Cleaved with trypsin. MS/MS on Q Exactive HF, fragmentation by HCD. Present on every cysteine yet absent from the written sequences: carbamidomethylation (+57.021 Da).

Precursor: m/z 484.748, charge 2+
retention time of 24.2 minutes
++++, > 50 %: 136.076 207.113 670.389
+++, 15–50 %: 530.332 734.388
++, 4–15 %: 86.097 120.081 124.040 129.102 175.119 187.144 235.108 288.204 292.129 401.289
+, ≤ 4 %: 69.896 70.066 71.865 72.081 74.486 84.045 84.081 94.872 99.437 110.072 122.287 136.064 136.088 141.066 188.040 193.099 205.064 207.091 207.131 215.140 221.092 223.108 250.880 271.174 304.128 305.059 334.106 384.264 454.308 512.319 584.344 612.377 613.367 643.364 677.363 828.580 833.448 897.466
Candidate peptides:
1) AYGM[+15.9949]ELLR (99%)
Calculated mass: 967.4797 Da | Observed mass: 967.481 Da
Labelled peaks: y1+ at 175.119, y2+ at 288.204, y3+ at 401.289, y4+ at 530.332, y5+ at 677.363, y6+ at 734.388, b2+ at 235.108, b3+ at 292.129, y2-NH3+ at 271.174, y3-NH3+ at 384.264, y4-H2O+ at 512.319, y5-CH4SO+ at 613.367, y6-CH4SO+ at 670.389, y7-CH4SO+ at 833.448, a2+ at 207.113, int YG-CO at 193.099, int GM[+15.9949] at 205.064, int YG at 221.092, int GM[+15.9949]E at 334.106, imm(E-H2O) at 84.045, imm(L/I) at 86.097, imm(Y) at 136.076